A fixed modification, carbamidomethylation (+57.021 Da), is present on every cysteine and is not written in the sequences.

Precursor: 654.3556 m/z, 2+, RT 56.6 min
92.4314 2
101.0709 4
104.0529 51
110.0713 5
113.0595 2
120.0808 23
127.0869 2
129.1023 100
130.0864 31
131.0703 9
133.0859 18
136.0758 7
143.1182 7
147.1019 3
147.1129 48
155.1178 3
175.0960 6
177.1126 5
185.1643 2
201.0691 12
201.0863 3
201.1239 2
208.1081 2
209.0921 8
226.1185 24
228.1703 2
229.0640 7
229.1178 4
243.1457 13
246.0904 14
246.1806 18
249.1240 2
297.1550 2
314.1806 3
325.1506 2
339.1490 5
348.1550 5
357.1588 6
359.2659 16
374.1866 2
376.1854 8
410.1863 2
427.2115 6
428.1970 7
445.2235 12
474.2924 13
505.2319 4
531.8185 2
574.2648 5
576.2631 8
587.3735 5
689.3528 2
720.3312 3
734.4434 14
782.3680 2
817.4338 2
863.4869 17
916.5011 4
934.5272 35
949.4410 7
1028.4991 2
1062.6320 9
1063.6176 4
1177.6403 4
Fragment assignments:
ion	m/z
y1+ +K	147.1129
y2+ +V	246.1806
y3+ +L	359.2659
y4+ +D	474.2924
y5+ +I	587.3735
y6+ +F	734.4434
y7+ +E	863.4869
y8+ +A	934.5272
y9+ +K	1062.6320
y9++	531.8185
b2+ +MN	246.0904
b3+ +K	374.1866
b4+ +A	445.2235
b5+ +E	574.2648
b8+ +FID	949.4410
y1-H2O+	129.1023
y1-NH3+	130.0864
y2-H2O+	228.1703
y8-H2O+	916.5011
b2-NH3+	229.0640
b3-NH3+	357.1588
b4-H2O+	427.2115
b4-NH3+	428.1970
internal AE	201.0863
internal ID-CO	201.1239
internal ID	229.1178
internal NK	243.1457
internal NKA	314.1806
internal AEF	348.1550
internal FID	376.1854
internal EFID	505.2319
imm M	104.0529
imm F	120.0808
Proposed peptide: MNKAEFIDLVK
Estimated probability: 0.99
Modifications: none
Source protein: DNA-binding protein HU (hup, O25506)
Species: Helicobacter pylori

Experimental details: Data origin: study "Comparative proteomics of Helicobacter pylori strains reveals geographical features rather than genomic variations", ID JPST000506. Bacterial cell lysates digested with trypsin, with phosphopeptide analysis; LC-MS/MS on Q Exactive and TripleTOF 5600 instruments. Recorded for this sample: organism: Helicobacter pylori. Digestion: trypsin.